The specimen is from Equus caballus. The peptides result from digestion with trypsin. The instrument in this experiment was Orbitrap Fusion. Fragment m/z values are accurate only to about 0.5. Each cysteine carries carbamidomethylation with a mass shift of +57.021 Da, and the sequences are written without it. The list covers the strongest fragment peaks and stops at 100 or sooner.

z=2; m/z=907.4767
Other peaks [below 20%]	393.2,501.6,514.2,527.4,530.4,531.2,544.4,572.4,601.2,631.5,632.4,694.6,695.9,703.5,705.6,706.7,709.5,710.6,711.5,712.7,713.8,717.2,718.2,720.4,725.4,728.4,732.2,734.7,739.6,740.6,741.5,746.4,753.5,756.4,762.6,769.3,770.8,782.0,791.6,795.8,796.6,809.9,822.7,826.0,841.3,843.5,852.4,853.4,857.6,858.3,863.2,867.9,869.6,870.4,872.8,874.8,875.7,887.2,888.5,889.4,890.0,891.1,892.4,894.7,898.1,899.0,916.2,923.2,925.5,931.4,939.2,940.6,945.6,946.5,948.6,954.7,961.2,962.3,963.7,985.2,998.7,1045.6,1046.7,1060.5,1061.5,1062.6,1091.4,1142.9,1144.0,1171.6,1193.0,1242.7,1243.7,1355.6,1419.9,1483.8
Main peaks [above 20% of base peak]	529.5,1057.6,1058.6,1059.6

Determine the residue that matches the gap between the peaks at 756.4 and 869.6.
The peaks are 113.2 apart, matching leucine or isoleucine (L/I) with residue mass 113.1.

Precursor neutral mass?
Using (m/z − 1.00728) × 2, the mass is 1812.939 Da.

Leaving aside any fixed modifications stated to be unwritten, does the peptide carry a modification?
Negative.

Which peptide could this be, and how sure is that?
{"FPNNVALIAQTGEQPSK": 0.98}

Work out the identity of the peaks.
746.4 [y(7)+], 945.6 [y(9)+], 1058.6 [y(10)+], 529.5 [y(10)++], 1171.6 [y(11)+], 1242.7 [y(12)+], 572.4 [b(5)+], 756.4 [b(7)+], 869.6 [b(8)+], 940.6 [b(9)+], 1355.6 [b(13)+], 1483.8 [b(14)+], 852.4 [b(8)-NH3+], 544.4 [a(5)+], 870.4 [b(8)+ isotope], 946.5 [y(9)+ isotope], 1059.6 [y(10)+ isotope], 1243.7 [y(12)+ isotope]

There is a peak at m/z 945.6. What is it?
The ion at m/z 945.6 is y(9)+, corresponding to the last 9 residues (AQTGEQPSK), charge 1+.

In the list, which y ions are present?
y7, y9, y10, y11 and y12.

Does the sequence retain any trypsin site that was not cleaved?
Missed cleavages: none.

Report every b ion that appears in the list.
b5, b7, b8, b9, b13 and b14.